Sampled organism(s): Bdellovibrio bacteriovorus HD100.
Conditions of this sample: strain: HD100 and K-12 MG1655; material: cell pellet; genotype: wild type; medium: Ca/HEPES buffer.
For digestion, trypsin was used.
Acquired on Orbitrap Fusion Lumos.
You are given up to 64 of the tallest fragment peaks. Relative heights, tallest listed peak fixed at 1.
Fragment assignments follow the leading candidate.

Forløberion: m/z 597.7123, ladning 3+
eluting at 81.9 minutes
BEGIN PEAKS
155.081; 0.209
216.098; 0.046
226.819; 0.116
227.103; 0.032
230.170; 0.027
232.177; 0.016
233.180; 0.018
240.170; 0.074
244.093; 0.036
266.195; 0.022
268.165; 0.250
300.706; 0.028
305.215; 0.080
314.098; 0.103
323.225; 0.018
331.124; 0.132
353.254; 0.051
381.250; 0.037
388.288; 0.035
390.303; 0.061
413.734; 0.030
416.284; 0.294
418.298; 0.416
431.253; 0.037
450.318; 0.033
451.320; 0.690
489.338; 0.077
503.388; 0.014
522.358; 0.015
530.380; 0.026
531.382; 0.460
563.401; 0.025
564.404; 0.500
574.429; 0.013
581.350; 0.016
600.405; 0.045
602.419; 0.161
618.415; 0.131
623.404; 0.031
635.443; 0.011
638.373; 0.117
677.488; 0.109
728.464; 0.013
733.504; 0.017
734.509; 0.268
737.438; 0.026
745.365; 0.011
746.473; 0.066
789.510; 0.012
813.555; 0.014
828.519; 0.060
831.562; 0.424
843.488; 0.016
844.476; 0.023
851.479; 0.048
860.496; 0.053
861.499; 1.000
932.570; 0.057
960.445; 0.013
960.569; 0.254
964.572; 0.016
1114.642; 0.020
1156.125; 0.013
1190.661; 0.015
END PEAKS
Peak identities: {"y(1) +K(+304.21)": 451.320, "y(2) +L": 564.404, "y(3) +L": 677.488, "y(4) +G": 734.509, "y(5) +P": 831.562, "y(5)^2": 416.284, "b(1) +(+304.21)-I": 418.298, "b(2) +I": 531.382, "b(3) +S": 618.415, "b(4) +Q": 746.473, "b(5) +D": 861.499, "b(6) +V": 960.569, "b(8) +PG": 1114.642, "b(3)-H2O": 600.405, "b(4)-H2O": 728.464, "b(5)-H2O": 843.488, "b(5)-NH3": 844.476, "a(1)": 390.303, "a(2)": 503.388, "a(6)": 932.570, "PG internal": 155.081, "SQ internal": 216.098, "QD internal": 244.093, "PGL internal": 268.165, "SQD internal": 331.124, "PGLL internal": 381.250, "cleaved tag": 305.215}
Best match: (+304.21)-IISQDVPGLLK(+304.21) [99%]
Modifications: a TMTpro tag on the N-terminus and a TMTpro tag on K11; Elemental formula: C70[13C]14H145N15[15N]4O22; Theoretical neutral mass: 1790.1163 Da; Precursor error: -0.7 ppm; Bond coverage: 10 of 10; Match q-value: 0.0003; From protein: GTP pyrophosphokinase (Bd1570, Q6MMQ6); Location: 667-677; Protein's organism: Bdellovibrio bacteriovorus; Observed mass: 1790.115 Da; Order not shown by the fragments: none
Likely interfering peptide: (+304.21)-LALPELNVGLVHGR, 3+, precursor 598.03. Ions: b(2) 489.338, y(5) 581.350, b(3) 602.419, y(6) 638.373, y(7) 737.438, b(5) 828.519, y(8) 851.479, y(9) 964.572, y(11) 1190.661